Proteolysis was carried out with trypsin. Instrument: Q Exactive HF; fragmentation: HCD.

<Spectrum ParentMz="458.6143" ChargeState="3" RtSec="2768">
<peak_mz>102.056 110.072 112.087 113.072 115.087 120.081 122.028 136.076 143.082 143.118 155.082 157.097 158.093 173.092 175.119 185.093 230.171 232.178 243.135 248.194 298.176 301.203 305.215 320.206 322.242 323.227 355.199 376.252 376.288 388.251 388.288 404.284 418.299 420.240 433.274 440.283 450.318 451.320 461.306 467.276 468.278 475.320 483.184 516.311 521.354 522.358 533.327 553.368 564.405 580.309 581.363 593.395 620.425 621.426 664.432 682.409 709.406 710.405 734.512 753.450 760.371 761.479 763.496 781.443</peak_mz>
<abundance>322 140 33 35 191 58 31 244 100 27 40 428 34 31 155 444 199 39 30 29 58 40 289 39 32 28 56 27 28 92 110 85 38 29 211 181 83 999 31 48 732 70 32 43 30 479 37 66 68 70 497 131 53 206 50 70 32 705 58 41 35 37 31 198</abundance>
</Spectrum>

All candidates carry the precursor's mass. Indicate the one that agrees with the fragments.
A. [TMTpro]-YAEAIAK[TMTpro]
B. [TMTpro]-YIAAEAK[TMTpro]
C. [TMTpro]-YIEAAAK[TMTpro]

Candidate C.

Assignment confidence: 0.99
Annotation:
102.056 immonium E
115.087 internal-AA-CO
136.076 immonium Y
143.082 internal-AA
243.135 internal-IE
305.215 cleaved tag
440.283 a1
451.320 y1
468.278 b1
522.358 y2
553.368 a2
581.363 b2
593.395 y3
664.432 y4
682.409 a3
710.405 b3
753.450 a4
781.443 b4